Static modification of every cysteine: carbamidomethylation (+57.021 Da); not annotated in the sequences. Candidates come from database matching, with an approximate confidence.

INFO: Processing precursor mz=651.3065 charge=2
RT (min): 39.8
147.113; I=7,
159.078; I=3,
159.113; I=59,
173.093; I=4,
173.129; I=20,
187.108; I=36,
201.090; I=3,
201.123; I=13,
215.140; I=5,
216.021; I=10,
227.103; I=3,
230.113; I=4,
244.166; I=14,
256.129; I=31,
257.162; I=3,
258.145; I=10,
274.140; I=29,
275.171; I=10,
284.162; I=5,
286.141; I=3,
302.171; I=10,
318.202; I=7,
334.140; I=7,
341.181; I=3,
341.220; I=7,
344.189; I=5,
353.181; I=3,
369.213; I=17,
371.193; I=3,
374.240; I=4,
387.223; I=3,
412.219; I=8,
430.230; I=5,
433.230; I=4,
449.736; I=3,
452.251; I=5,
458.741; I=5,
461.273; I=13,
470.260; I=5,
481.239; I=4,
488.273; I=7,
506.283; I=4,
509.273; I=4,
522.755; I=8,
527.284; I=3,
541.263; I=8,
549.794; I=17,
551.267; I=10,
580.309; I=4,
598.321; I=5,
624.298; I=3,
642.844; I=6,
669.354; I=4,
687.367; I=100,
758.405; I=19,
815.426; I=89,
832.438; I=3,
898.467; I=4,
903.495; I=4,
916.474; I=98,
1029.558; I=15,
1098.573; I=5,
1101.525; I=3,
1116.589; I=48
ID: AEGPDM[+15.9949]DVNLPK (prob. 0.90)
Elemental formula: C54H88N14O21S; Precursor mass error: +1.2 ppm; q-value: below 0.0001; From protein: AHNAK nucleoprotein (AHNAK, A0A3Q1NE82); Protein positions: 2577-2588
What each peak is: 244.166 = y2 | 551.267 = y10^2 | 522.755 = y9^2 | 147.113 = y1 | 230.113 = a3 | 173.093 = a2 | 201.090 = b2 | 1101.525 = y10

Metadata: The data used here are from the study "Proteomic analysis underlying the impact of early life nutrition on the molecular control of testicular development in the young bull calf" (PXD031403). Sample origin: Bos taurus. Holstein bull calves were fed a high or moderate plane of nutrition for the first 12 weeks of life. Testes parenchyma proteomes were compared to see how early life nutrition affects testicular development. The protease here was trypsin. Mass spectrometer Q Exactive, fragmentation HCD.